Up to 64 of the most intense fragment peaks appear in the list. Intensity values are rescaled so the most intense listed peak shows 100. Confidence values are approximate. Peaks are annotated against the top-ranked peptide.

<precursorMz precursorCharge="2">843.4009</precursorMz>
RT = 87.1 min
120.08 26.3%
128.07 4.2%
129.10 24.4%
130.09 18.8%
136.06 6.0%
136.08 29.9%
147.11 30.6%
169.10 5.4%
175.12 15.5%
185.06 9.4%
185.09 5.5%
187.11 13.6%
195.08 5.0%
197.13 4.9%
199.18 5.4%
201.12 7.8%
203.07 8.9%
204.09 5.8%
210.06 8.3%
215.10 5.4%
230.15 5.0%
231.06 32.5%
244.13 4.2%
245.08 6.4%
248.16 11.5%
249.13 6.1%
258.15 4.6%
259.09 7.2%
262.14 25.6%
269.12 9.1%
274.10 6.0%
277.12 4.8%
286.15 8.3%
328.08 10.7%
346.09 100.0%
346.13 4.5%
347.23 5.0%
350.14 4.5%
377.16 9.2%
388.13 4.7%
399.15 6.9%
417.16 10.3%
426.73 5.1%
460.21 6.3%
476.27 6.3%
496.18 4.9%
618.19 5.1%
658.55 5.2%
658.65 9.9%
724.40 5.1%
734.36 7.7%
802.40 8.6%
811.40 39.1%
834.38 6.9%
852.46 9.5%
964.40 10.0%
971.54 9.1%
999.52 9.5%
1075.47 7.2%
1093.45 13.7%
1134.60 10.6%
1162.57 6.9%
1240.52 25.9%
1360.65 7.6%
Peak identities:
y1 +K	147.11
y2 +D	262.14
y3 +D	377.16
y8	1075.47
b2 +ER	286.15
b6	724.40
b7 +Q	852.46
b7^2	426.73
b8 +F	999.52
y1-H2O	129.10
y1-NH3	130.09
y2-H2O	244.13
b2-NH3	269.12
b11-CH4SO	1360.65
precursor-CH4SO^2	811.40
precursor-H2O^2	834.38
imm. F	120.08
imm. Y	136.08
First choice: ERPEVIQFYM[Oxidation]DDK (99%)
PTMs: oxidation on M10
Elemental formula: C74H112N18O25S
Monoisotopic mass: 1684.7767 Da
Share of listed intensity explained: 37%
Bond coverage: 8 of 12
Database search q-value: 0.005
Source protein: Laminin-like protein epi-1 (epi-1, Q21313)
Location: 1321-1333
Order not fixed by the main ion series: E1-R2, P3-V5, Y9-M10

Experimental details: Species listed for the study: Caenorhabditis elegans and Homo sapiens. Peptides were produced with trypsin as the protease. Instrument = Q Exactive HF; fragmentation = HCD.